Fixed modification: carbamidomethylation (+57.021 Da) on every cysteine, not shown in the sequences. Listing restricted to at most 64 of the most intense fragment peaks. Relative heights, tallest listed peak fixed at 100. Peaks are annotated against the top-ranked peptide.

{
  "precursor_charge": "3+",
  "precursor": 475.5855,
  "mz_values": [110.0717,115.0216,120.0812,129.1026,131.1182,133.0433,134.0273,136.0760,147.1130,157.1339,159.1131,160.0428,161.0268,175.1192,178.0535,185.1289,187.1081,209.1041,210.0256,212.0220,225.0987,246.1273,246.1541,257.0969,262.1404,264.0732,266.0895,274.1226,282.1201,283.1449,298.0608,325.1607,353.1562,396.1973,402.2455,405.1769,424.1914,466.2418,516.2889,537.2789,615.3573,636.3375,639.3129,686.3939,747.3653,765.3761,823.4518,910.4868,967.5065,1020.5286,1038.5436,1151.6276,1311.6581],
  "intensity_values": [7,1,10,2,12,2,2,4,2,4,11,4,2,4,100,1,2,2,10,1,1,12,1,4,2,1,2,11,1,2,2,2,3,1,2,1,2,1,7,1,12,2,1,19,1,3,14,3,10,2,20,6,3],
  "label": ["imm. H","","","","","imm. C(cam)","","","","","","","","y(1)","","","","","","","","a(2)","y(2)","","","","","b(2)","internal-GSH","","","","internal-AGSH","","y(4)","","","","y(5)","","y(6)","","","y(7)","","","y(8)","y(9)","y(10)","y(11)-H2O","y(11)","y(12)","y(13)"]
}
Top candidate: LCIAGSHAVNGVAR (prob. 0.99)
Modifications: only the fixed ones
Error: -0.5 ppm
Cleavages seen: 12 of 13
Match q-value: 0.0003
Measured neutral mass: 1423.735 Da
Residues whose order the peaks leave open: G11-V12

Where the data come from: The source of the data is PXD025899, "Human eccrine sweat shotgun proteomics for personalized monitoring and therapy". Sample organism: Homo sapiens. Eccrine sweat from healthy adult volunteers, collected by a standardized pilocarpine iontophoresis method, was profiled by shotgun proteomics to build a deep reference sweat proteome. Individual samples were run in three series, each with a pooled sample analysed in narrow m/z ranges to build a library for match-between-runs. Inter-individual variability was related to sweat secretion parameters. Conditions of this sample: material: eccrine sweat; clinical group: healthy. The protein sample was treated with trypsin for digestion. Source instrument: Q Exactive Plus. These are deconvoluted peaks, so an ion of higher charge, the precursor included, can appear at its 1+ m/z.